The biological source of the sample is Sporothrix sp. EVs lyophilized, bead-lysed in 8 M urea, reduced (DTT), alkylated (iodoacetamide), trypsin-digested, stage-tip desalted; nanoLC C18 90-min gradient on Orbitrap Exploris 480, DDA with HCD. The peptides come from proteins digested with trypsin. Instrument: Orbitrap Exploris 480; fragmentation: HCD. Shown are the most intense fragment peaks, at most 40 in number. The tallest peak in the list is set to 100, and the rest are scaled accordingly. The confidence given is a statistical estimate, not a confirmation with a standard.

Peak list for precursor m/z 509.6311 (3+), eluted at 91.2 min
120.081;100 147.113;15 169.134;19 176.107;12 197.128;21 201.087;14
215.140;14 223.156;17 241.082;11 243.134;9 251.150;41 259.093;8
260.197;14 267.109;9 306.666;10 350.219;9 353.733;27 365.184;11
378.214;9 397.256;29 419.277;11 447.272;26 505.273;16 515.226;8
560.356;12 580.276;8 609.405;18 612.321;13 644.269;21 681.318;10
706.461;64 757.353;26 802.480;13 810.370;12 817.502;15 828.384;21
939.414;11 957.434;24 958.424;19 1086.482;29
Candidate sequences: unknown
Measured neutral mass: 1525.871 Da